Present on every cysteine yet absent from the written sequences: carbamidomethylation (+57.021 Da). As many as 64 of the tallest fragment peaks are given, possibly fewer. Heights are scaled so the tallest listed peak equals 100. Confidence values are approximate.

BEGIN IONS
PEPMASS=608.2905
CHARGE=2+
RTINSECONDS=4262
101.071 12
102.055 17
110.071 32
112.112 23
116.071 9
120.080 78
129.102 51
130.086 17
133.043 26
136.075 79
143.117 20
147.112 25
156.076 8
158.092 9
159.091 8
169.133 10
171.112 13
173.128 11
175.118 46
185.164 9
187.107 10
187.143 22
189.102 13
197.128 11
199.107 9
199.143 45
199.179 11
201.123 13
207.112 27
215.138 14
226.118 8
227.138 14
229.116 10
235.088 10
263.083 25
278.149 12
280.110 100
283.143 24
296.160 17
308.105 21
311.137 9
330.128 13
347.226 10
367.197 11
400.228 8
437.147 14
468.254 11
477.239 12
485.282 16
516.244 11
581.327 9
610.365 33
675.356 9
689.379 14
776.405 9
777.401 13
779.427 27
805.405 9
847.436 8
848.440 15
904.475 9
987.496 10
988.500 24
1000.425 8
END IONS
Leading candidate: CFEPTSFTVK
P(correct): 65%
Could also be: something else - 35%
Measured neutral mass: 1214.566 Da
Annotation:
immonium E	102.055
immonium F	120.080
y1-H2O	129.102
y1-NH3	130.086
a1	133.043
y1	147.112
a2	280.110
b2	308.105
y3	347.226
b3	437.147
y5	581.327
y7	779.427

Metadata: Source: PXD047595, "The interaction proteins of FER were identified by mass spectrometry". Species of origin: Arabidopsis thaliana. The digest was prepared with trypsin. Instrument: Q Exactive Plus, HCD.